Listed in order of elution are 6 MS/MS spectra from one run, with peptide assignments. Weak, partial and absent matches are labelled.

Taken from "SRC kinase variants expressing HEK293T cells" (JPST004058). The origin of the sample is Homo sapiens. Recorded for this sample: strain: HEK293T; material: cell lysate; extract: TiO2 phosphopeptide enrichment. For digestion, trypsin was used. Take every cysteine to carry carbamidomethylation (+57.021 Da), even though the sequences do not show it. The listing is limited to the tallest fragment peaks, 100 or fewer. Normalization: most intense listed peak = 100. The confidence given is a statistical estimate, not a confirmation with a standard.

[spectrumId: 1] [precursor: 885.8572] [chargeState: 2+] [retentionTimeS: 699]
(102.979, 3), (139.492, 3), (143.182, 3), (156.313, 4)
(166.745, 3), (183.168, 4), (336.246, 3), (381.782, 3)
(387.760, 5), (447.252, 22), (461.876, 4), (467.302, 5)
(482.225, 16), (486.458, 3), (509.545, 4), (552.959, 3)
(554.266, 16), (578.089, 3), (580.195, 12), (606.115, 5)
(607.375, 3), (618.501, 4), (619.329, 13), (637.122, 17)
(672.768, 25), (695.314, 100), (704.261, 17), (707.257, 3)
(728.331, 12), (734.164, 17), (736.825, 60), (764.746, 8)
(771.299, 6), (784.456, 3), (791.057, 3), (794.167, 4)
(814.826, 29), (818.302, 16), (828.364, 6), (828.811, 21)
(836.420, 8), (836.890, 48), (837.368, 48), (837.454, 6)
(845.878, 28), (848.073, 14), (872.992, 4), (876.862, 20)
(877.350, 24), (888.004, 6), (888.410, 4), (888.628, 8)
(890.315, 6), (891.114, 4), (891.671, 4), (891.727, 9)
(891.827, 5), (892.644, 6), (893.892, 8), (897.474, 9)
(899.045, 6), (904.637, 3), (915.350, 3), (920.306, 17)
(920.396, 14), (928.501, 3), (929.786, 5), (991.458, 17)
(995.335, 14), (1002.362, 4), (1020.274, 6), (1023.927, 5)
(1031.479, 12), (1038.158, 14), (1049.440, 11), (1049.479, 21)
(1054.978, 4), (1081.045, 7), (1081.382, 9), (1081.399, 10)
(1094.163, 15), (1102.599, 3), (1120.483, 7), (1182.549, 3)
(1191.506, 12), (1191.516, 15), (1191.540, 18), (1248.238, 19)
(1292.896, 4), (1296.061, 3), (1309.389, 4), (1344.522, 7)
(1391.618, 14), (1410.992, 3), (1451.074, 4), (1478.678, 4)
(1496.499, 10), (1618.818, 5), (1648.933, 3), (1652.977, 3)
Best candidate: AET[+79.9663]PTAAEDDNEGDKK, probability 0.99
Share of listed intensity explained: 31%; Cleavages seen: 8 of 15
Fragment assignments: 447.252 = y4 | 482.225 = b5-H3PO4 | 580.195 = b5 | 695.314 = y13++ | 704.261 = b7-H2O | 736.825 = y14-H3PO4++ | 876.862 = precursor-H2O++ | 877.350 = precursor-NH3++ | 920.396 = y8 | 1049.440 = y9 | 1081.382 = b10 | 1120.483 = y10 | 1191.516 = y11 | 1496.499 = b14

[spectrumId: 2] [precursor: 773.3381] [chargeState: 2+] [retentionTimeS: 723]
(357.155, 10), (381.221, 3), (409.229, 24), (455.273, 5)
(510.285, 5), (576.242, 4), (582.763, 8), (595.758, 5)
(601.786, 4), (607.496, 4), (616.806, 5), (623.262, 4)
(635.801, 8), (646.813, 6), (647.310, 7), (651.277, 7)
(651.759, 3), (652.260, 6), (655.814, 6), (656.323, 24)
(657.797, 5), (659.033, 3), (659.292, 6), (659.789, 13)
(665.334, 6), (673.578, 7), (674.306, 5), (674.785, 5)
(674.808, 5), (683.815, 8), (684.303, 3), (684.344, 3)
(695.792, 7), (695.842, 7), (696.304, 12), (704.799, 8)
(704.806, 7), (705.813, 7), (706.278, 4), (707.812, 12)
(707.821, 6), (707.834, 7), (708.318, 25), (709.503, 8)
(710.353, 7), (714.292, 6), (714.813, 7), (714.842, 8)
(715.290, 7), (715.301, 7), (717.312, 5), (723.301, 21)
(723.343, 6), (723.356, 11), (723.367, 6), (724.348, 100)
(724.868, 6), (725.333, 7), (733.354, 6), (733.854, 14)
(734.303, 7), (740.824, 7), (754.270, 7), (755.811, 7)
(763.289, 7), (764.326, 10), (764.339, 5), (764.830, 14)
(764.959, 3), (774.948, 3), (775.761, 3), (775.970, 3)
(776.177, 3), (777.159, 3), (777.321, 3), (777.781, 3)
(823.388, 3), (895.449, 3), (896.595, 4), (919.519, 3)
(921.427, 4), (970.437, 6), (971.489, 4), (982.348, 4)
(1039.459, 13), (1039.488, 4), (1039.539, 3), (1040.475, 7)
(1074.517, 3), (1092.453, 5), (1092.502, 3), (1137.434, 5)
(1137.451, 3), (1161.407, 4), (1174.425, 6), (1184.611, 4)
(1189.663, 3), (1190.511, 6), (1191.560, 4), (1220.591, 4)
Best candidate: MPQPSSGRES[+79.9663]PRH, probability 0.95
Share of listed intensity explained: 31%; Cleavages seen: 7 of 12
Fragment assignments: 357.155 = b3 | 409.229 = y3 | 646.813 = b12-H3PO4++ | 647.310 = b12-H3PO4++ M+1 | 659.292 = y11++ | 695.792 = b12++ | 707.812 = y12++ | 724.348 = precursor-H3PO4++ | 764.326 = precursor-H2O++ | 764.830 = precursor-H2O++ M+1 | 823.388 = b8-H2O | 970.437 = b9 | 1039.459 = b10-H3PO4 | 1092.453 = y9 | 1137.434 = b10

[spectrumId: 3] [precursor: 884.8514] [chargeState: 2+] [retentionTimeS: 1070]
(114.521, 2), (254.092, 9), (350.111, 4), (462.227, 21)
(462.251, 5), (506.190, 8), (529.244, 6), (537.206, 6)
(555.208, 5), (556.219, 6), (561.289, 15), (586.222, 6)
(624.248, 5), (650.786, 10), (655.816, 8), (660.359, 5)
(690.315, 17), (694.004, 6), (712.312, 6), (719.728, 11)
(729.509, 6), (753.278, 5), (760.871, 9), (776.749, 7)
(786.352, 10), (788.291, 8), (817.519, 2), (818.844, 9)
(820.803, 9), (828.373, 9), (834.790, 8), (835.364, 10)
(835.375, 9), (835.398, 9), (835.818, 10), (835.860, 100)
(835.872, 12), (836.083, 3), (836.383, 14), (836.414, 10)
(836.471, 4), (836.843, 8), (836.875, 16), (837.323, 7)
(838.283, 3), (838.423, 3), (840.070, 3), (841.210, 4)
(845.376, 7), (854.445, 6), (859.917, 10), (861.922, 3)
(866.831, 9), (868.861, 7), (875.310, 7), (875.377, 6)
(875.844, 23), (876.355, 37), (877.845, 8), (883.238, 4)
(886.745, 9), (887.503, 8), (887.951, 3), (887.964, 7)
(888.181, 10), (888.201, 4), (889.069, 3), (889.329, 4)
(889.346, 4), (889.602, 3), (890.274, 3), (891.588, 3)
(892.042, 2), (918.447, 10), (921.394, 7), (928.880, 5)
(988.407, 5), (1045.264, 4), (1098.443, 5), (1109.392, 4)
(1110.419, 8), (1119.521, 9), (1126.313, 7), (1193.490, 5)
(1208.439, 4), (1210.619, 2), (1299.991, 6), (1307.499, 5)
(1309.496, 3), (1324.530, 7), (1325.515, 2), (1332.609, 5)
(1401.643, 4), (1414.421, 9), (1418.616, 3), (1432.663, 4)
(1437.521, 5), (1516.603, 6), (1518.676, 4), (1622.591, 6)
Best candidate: DHSSQS[+79.9663]EEEVVEGEK, probability 0.75; or DHSS[+79.9663]QSEEEVVEGEK, probability 0.10; or DHS[+79.9663]SQSEEEVVEGEK, probability 0.10
The site of the modification is ambiguous.
Fragment assignments (top candidate): 462.227 = y4 | 506.190 = b9-H3PO4++ | 537.206 = b5-H2O | 555.208 = b5 | 561.289 = y5 | 624.248 = b6-H3PO4 | 660.359 = y6 | 753.278 = b7-H3PO4 | 835.860 = precursor-H3PO4++ | 875.844 = precursor-H2O++ | 918.447 = y8 | 1110.419 = b10-H3PO4 | 1307.499 = b11 | 1324.530 = y11-H2O | 1325.515 = y11-NH3 | 1418.616 = y13-H3PO4 | 1516.603 = y13 | 1622.591 = b14

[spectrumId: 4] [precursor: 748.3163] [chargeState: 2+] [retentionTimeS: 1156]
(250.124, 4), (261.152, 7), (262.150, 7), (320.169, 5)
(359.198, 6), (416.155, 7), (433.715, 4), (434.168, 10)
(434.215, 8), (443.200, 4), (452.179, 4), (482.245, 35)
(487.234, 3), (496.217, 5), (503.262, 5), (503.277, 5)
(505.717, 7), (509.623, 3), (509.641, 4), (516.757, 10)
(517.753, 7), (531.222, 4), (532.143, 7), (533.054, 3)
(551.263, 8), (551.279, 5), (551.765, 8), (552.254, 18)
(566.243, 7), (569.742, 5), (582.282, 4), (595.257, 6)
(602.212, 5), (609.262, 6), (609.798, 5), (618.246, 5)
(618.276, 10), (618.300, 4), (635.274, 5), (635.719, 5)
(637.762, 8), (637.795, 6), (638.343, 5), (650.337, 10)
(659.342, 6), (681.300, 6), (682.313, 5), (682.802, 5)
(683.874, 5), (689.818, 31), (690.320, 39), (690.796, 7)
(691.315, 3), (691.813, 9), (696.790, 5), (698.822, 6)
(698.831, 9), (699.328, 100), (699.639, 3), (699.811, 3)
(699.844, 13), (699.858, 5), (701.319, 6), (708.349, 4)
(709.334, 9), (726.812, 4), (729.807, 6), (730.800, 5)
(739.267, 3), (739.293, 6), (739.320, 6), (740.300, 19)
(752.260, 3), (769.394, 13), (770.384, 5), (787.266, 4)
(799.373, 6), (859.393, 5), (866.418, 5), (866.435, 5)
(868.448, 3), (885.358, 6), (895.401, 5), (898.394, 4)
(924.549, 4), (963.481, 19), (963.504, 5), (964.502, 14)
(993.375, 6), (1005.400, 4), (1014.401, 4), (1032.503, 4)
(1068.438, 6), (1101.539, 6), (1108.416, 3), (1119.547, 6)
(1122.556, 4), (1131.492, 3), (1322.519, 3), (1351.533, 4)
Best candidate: RYYS[+79.9663]IDDNQNK, probability 0.45
Fragment assignments: 261.152 = y2 | 320.169 = b2 | 503.262 = y4 | 552.254 = b4-H3PO4 | 618.246 = b9++ | 618.276 = y5 | 699.328 = precursor-H3PO4++ | 739.320 = precursor-H2O++ | 895.401 = b7-H3PO4 | 993.375 = b7 | 1322.519 = y10-NH3

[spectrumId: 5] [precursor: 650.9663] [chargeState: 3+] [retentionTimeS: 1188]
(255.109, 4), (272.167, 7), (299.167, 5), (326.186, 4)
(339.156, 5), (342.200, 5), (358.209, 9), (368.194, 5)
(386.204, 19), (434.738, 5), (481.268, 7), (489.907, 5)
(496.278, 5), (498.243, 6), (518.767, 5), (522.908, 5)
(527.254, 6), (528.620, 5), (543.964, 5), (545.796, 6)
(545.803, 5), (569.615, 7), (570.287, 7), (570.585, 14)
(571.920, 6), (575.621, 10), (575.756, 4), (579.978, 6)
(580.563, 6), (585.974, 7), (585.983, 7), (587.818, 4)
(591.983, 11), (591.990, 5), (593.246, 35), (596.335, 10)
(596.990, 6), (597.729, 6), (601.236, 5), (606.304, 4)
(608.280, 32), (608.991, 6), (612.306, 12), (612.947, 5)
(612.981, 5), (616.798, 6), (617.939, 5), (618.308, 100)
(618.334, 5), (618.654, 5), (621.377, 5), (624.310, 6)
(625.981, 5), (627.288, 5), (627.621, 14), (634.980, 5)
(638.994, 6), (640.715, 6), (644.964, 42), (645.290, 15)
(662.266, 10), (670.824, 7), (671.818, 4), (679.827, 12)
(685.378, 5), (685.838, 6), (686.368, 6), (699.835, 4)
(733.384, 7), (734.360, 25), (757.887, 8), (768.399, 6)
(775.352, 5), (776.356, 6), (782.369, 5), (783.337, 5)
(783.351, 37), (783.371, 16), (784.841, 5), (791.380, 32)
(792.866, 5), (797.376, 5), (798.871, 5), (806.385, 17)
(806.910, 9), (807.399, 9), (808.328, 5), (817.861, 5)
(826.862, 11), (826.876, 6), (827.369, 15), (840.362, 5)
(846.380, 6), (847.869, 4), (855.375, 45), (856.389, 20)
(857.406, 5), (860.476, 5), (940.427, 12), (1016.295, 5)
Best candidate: AGLGSPERPPKTS[+79.9663]PGS[+79.9663]PR, probability 0.95
Share of listed intensity explained: 58%; Cleavages seen: 11 of 17
Fragment assignments: 272.167 = y2 | 299.167 = b4 | 358.209 = a5 | 368.194 = b5-H2O | 386.204 = b5 | 545.803 = b11++ | 570.585 = y15+++ | 587.818 = b12-NH3++ | 593.246 = y5 | 596.335 = b12++ | 608.280 = y16+++ | 612.306 = b7 | 618.308 = precursor-H3PO4+++ | 627.288 = y17+++ | 644.964 = precursor-H2O+++ | 645.290 = precursor-NH3+++ | 662.266 = y6-H3PO4 | 670.824 = b13-H2O++ | 679.827 = b13++ | 685.838 = y12-H3PO4++ | 734.360 = y13-H3PO4++ | 768.399 = b8 | 783.351 = y13++ | 791.380 = b16-H3PO4++ | 806.385 = y15-H3PO4++ | 817.861 = y14-H2O++ | 826.862 = y14++ | 827.369 = y14++ M+1 | 840.362 = b16++ | 846.380 = y15-H2O++ | 855.375 = y15++ | 940.427 = y17++

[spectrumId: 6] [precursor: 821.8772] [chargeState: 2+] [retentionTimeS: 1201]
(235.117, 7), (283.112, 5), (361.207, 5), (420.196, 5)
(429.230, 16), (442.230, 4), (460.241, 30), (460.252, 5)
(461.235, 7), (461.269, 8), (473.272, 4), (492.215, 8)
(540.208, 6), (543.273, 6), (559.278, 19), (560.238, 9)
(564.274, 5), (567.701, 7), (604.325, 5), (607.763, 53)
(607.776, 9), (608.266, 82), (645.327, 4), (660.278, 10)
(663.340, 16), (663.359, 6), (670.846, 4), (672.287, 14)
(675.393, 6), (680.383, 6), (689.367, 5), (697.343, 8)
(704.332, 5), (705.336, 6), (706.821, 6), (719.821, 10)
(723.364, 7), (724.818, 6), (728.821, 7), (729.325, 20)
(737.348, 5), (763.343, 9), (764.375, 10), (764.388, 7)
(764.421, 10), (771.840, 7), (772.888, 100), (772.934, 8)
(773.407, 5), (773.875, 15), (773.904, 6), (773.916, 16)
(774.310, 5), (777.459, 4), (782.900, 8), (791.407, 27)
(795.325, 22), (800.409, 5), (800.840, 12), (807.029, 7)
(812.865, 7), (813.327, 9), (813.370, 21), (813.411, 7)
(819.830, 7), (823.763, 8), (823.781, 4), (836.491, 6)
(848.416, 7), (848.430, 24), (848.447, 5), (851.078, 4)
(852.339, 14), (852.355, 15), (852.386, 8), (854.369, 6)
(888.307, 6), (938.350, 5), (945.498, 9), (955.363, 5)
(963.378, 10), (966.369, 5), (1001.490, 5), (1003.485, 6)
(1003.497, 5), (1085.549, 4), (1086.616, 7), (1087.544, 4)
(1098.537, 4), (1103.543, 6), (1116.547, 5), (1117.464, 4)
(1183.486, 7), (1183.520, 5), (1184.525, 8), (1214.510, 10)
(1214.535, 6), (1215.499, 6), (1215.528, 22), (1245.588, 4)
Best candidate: VSLEPHQGPGT[+79.9663]PESK, probability 0.55; or VSLEPHQGPGTPES[+79.9663]K, probability 0.45
The site of the modification is ambiguous.
Fragment assignments (top candidate): 235.117 = int PH | 420.196 = int PHQG | 429.230 = b4 | 442.230 = y4-H2O | 460.241 = y4 | 543.273 = y5-H3PO4 | 607.763 = y11++ | 645.327 = b6-H2O | 663.340 = b6 | 672.287 = y12++ | 697.343 = y7-H3PO4 | 719.821 = y13-H2O++ | 723.364 = y14-H3PO4++ | 728.821 = y13++ | 763.343 = y14-H2O++ | 772.888 = precursor-H3PO4++ | 773.407 = b7-H2O | 791.407 = b7 | 795.325 = y7 | 812.865 = precursor-H2O++ | 813.370 = precursor-NH3++ | 848.430 = b8 | 852.355 = y8 | 963.378 = y9-NH3 | 1085.549 = b11-H3PO4 | 1116.547 = y11-H3PO4 | 1117.464 = y10 | 1183.520 = b11 | 1214.510 = y11 | 1245.588 = y12-H3PO4